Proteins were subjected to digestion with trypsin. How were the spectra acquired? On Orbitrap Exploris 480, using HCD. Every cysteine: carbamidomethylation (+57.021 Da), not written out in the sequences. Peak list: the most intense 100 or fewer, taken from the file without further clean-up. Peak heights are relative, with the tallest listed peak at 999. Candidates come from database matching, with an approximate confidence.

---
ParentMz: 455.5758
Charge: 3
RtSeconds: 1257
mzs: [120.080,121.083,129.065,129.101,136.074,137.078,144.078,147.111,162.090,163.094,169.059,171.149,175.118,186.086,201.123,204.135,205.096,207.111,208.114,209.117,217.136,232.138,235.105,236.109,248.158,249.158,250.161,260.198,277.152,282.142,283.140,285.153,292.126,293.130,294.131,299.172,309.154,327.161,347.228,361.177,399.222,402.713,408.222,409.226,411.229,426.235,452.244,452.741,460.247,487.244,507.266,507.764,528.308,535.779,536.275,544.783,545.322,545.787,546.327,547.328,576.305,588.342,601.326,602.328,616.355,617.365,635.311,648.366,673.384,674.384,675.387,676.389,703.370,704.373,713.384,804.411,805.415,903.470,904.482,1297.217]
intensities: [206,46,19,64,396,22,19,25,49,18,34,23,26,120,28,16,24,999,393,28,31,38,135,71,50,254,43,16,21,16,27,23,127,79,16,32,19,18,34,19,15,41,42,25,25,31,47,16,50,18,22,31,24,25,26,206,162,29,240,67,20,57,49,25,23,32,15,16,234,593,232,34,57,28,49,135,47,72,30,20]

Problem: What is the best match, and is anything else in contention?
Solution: YIGQVTDKVEGR - very strong

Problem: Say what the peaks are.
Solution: 175.12 [y1] | 232.14 [y2] | 361.18 [y3] | 460.25 [y4] | 588.34 [y5] | 703.37 [y6] | 804.41 [y7] | 402.71 [y7^2] | 903.47 [y8] | 452.24 [y8^2] | 544.78 [y10^2] | 601.33 [y11^2] | 277.15 [b2] | 507.27 [y9-H2O^2] | 507.76 [y9-NH3^2] | 535.78 [y10-H2O^2] | 536.28 [y10-NH3^2] | 249.16 [a2] | 285.15 [int GQV] | 136.07 [imm Y] | 137.08 [imm Y+i] | 250.16 [a2+i] | 704.37 [y6+i] | 805.42 [y7+i]

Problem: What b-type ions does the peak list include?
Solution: b2.